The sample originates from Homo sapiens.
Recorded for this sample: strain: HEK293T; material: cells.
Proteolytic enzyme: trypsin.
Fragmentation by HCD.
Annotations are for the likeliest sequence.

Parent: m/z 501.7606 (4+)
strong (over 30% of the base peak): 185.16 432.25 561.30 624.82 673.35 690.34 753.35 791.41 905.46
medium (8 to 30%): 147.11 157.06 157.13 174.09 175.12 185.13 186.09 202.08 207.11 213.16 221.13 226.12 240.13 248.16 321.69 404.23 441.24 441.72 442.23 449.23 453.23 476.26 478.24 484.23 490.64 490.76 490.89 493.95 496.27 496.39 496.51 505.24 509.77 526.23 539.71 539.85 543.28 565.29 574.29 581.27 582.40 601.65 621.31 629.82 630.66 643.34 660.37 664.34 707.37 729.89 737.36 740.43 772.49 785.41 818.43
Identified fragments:
147.11,y1 +K
248.16,y2 +T
432.25,y4 +PS
690.34,y6 +EE
818.43,y7 +K
905.46,y8 +S
453.23,y8++
509.77,y9++ +L
574.29,y10++ +E
624.82,y11++ +T
673.35,y12++ +P
449.23,y12+++
729.89,y13++ +L
601.65,y16+++ +SEK
630.66,y17+++ +S
202.08,b2 +NS
543.28,y5-H2O
565.29,y10-H2O++
664.34,y12-H2O++
174.09,a2
441.24,LPTE internal
Best hit: NSSEKLPTELSKEEPSTK [almost certain]
Modified residues: none
Formula: C84H142N22O34
Theoretical neutral mass: 2003.0059 Da
Matched intensity: 39%
Precursor neutral mass: 2003.013 Da
Order not fixed by the main ion series: S3-K5, P15-S16